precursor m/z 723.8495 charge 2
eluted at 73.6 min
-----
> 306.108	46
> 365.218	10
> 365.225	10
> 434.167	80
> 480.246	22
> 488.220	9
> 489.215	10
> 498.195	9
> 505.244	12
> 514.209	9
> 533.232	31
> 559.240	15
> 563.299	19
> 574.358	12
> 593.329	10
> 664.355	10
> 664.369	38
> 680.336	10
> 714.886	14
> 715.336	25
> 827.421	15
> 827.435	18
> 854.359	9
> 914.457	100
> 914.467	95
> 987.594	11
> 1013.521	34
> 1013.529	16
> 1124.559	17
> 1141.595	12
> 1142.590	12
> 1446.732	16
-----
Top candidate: SW(+31.99)QVSYALDFAK
Certainty: highly likely, 90%
Mods: dioxidation on W2 | Chemical formula: C67H95N15O21 | Mass error: +1.2 ppm | Cleavages seen: 9 of 11 | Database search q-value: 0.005 | Observed mass: 1445.684 Da | Residues the ladder does not order: F10-K12
Fragment ions:
365.218	y(3)
480.246	y(4)
593.329	y(5)
664.369	y(6)
827.435	y(7)
914.457	y(8)
1013.529	y(9)
1141.595	y(10)
680.336	y(11)^2+
306.108	b(2)
434.167	b(3)
533.232	b(4)
854.359	b(7)
1124.559	y(10)-17
505.244	a(4)
715.336	prec-17^2+
1142.590	y(10) 13C

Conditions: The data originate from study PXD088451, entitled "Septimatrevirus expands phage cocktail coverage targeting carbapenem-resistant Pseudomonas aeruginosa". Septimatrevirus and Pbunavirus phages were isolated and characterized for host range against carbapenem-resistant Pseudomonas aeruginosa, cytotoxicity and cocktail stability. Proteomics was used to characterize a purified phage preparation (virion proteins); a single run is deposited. Peptides were produced with trypsin as the protease. The mass spectrometer was timsTOF HT.